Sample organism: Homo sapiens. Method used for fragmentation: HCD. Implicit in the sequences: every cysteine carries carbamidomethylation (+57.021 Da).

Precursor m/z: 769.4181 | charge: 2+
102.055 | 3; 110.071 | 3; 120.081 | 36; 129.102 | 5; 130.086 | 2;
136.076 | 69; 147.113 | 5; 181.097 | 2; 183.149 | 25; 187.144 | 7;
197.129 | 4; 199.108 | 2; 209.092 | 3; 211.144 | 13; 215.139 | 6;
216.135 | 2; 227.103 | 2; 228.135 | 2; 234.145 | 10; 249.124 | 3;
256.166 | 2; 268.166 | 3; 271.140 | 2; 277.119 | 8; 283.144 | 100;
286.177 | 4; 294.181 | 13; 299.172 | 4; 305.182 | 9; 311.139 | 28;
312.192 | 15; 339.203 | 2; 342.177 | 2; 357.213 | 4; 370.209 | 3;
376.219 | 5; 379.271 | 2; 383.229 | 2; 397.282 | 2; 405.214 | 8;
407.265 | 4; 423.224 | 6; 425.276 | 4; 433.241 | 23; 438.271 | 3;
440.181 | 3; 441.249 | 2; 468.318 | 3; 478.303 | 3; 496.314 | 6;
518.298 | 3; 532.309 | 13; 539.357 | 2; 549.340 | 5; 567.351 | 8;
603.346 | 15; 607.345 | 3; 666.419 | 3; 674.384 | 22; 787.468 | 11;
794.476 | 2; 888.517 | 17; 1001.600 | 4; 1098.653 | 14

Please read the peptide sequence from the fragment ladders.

For the precursor at m/z 769.4181 in charge state 2+, the neutral mass is 1536.822 Da.

y-ion ladder, read starting at the C-terminus, from H2O plus a proton (19.018):
y1 147.113: +128.095 = K
y2 234.145: +87.032 = S
y3 305.182: +71.037 = A
y4 376.219: +71.037 = A
y5 433.241: +57.022 = G
y6 532.309: +99.068 = V
y7 603.346: +71.037 = A
y8 674.384: +71.038 = A
y9 787.468: +113.084 = L/I
y10 888.517: +101.049 = T
y11 1001.600: +113.083 = L/I
y12 1098.653: +97.053 = P
Subtracting the last y ion from MH+: 439.18 = residues left unassigned

b series, reading in from the N-terminus, initial value a proton (1.007):
b2 311.139: +310.132 = a gap consistent with F + Y
b3 440.181: +129.042 = E

From these steps alone: [310.132]EPLTLAAVGAASK. L stands for leucine or isoleucine, which have the same mass.

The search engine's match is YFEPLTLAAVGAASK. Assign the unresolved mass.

- YF: calculated 310.132, observed 310.132
Peptide mass: 1536.819 Da (calculated).

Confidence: almost certain
Peaks accounted for:
147.113 → y1
234.145 → y2
305.182 → y3
376.219 → y4
433.241 → y5
532.309 → y6
603.346 → y7
674.384 → y8
787.468 → y9
888.517 → y10
1001.600 → y11
1098.653 → y12
311.139 → b2
440.181 → b3
129.102 → y1-H2O
130.086 → y1-NH3
216.135 → y2-H2O
283.144 → a2
183.149 → int(PL-CO)
187.144 → int(LT-CO)
197.129 → int(LT-H2O)
199.108 → int(EP-CO)
209.092 → int(EP-H2O)
211.144 → int(PL)
215.139 → int(LT)
227.103 → int(EP)
228.135 → int(AVG)
249.124 → int(FE-CO)
256.166 → int(LAA)
268.166 → int(TLA-H2O)
277.119 → int(FE)
286.177 → int(TLA)
294.181 → int(PLT-H2O)
299.172 → int(AAVG)
312.192 → int(PLT)
357.213 → int(TLAA)
425.276 → int(PLTL)
496.314 → int(PLTLA)
567.351 → int(PLTLAA)
102.055 → immonium E
120.081 → immonium F
136.076 → immonium Y